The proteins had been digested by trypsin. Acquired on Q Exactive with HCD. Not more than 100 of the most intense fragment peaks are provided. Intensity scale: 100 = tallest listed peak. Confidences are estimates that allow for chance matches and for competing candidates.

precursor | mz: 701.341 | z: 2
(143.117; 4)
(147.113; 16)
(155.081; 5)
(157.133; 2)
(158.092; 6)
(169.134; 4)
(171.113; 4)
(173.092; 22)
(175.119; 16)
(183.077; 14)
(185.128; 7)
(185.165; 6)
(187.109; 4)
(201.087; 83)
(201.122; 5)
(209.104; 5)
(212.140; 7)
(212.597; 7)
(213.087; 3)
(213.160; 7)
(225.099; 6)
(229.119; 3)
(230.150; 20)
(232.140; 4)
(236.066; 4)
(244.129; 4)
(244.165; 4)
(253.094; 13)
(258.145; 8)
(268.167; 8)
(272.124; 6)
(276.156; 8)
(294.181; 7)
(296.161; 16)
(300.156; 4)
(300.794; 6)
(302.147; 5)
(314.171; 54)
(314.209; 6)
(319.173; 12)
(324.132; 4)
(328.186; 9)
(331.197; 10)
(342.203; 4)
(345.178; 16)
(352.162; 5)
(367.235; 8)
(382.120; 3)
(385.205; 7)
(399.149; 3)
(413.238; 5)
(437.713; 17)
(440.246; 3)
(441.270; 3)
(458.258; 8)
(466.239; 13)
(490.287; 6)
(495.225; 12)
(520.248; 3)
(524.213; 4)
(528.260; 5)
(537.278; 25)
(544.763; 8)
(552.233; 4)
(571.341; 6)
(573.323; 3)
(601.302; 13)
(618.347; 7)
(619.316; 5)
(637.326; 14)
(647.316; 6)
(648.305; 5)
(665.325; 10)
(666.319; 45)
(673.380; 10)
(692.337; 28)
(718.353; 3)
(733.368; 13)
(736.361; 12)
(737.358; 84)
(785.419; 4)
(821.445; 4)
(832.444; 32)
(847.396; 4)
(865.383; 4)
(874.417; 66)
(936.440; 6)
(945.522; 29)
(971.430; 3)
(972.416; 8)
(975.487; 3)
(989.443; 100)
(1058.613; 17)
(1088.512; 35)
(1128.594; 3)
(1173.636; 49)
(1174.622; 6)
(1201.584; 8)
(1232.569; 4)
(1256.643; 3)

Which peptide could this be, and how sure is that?
EALVDHAEAFSGR
Probability: 99%

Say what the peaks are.
mz,ion
157.133,int AL-CO
158.092,y1-NH3
173.092,a2
175.119,y1
183.077,b2-H2O
185.128,int AL
185.165,int LV-CO
201.087,b2
209.104,int HA
213.160,int LV
225.099,int DH-CO
232.140,y2
253.094,int DH
272.124,int AEA
296.161,b3-H2O
302.147,y3-NH3
314.171,b3
319.173,y3
324.132,int DHA
328.186,int LVD
352.162,int VDH
413.238,b4
437.713,y8^2
466.239,y4
495.225,y9^2
520.248,y5-NH3
537.278,y5
544.763,y10^2
601.302,y11^2
637.326,a6
647.316,b6-H2O
648.305,y6-H2O
665.325,b6
666.319,y6
692.337,precursor-H2O^2
718.353,b7-H2O
736.361,b7
737.358,y7
847.396,b8-H2O
874.417,y8
936.440,b9
971.430,y9-H2O
972.416,y9-NH3
989.443,y9
1088.512,y10
1201.584,y11
Probable second peptide in the scan: TKDLIVDQTIEK (2+, m/z 701.89): y1 147.113, b2 230.150, y2 276.156, b3 345.178, b4 458.258, y4 490.287, b5 571.341, y5 618.347, y6 733.368, y7 832.444, y8 945.522, y9 1058.613, y10 1173.636